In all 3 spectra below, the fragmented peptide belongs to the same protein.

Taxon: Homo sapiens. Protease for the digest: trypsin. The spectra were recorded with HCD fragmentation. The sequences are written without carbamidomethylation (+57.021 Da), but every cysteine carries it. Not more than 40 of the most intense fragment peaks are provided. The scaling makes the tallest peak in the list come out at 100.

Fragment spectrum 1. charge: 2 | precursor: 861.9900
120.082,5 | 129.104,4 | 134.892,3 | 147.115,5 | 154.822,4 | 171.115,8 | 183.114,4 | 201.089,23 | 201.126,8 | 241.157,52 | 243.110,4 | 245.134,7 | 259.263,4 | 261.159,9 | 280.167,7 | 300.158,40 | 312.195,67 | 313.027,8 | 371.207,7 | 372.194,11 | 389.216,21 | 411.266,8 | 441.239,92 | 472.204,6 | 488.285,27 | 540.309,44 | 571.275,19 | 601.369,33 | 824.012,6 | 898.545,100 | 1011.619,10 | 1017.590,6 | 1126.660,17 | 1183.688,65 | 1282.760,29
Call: [Acetyl]-VVAEVGDIPTVLVQNK (prob. 99%)
Assigned peaks:
mz,ion
147.115,y1
261.159,y2
389.216,y3
488.285,y4
601.369,y5
898.545,y8
1011.619,y9
1126.660,y10
1183.688,y11
1282.760,y12
241.157,b2
312.195,b3
441.239,b4
540.309,b5
129.104,y1-H2O
371.207,y3-H2O
372.194,y3-NH3
171.115,int VA
183.114,int TV-H2O
201.089,int AE
201.126,int TV
243.110,int QN
300.158,int VAE
411.266,int IPTV

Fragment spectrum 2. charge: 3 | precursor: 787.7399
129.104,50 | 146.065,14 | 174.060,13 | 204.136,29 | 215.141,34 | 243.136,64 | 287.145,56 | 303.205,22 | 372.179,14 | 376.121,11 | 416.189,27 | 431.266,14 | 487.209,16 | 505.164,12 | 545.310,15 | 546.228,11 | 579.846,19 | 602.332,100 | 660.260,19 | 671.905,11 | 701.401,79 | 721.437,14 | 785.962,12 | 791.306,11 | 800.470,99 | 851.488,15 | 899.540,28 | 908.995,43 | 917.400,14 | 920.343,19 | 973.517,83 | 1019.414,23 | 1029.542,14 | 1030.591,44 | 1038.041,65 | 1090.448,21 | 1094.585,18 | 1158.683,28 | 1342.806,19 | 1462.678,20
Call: [Acetyl]-MLEEDMEVAIKMVVVGNGAVGK (prob. 99%)
Assigned peaks:
mz,ion
204.136,y2
303.205,y3
431.266,y5
545.310,y6
602.332,y7
701.401,y8
800.470,y9
899.540,y10
1030.591,y11
1158.683,y12
579.846,y12(2+)
1342.806,y14
671.905,y14(2+)
721.437,y15(2+)
785.962,y16(2+)
851.488,y17(2+)
908.995,y18(2+)
973.517,y19(2+)
1038.041,y20(2+)
1094.585,y21(2+)
174.060,b1
287.145,b2
416.189,b3
660.260,b5
791.306,b6
920.343,b7
1019.414,b8
1090.448,b9
1462.678,b12
129.104,y1-H2O
146.065,a1
215.141,int LE-CO
243.136,int LE
372.179,int LEE
376.121,int EDM
487.209,int LEED
505.164,int EEDM

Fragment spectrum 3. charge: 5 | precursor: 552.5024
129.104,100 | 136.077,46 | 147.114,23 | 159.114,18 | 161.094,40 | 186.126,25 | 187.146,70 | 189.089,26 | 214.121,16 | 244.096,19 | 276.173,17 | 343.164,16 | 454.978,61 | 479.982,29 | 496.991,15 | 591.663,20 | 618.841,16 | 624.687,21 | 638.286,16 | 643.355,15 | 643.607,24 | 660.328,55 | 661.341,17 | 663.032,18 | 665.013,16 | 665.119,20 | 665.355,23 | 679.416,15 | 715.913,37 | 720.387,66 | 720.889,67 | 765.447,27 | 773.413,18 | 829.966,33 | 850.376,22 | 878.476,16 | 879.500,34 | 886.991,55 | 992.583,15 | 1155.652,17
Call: TSVKEDLNVNEVFKYLAEKYLQK (prob. 99%)
Assigned peaks:
mz,ion
147.114,y1
679.416,y5
879.500,y7
992.583,y8
1155.652,y9
715.913,y11(2+)
765.447,y12(2+)
829.966,y13(2+)
886.991,y14(2+)
591.663,y14(3+)
624.687,y15(3+)
189.089,b2
660.328,b6
773.413,b7
129.104,y1-H2O
878.476,y14-NH3(2+)
161.094,a2
186.126,int NV-CO
214.121,int NV
244.096,int NE
276.173,int FK
343.164,int DLN
136.077,imm Y

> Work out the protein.
Ras-related protein Rab-23 (RAB23, Q9ULC3).

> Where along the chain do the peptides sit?
MLEEDMEVAIKMVVVGNGAVGK (1-22), VVAEVGDIPTVLVQNK (107-122), TSVKEDLNVNEVFKYLAEKYLQK (150-172).

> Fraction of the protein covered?
61 of its 237 residues (26%).